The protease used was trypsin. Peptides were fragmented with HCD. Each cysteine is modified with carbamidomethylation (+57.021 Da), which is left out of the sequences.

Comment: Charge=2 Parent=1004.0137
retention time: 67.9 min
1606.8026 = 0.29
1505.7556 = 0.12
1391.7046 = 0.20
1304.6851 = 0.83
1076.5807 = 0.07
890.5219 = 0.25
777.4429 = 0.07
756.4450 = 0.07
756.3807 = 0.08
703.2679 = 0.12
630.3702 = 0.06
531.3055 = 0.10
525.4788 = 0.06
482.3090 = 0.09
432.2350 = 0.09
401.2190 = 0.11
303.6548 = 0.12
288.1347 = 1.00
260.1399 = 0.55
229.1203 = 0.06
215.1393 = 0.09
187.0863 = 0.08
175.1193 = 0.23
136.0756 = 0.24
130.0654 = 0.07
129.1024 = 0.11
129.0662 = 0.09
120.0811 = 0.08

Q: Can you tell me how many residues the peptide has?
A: Residue count: 17.

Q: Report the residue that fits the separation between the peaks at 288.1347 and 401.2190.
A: The gap amounts to 113.0843; the matching residue is leucine or isoleucine (L/I) at residue mass 113.0841.

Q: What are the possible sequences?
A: {"TWITNSPMADLFVVWAR": "99%"}

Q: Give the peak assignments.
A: 288.1347 is b2, 1304.6851 is y11, 260.1399 is a2, 1606.8026 is y14, 890.5219 is y7, 175.1193 is y1, 1391.7046 is y12, 1505.7556 is y13, 401.2190 is b3, 531.3055 is y4, 215.1393 is internal IT, 432.2350 is y3, 120.0811 is imm F, 777.4429 is y6, 1076.5807 is y9, 630.3702 is y5, 229.1203 is internal DL

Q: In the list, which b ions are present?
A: b2 and b3.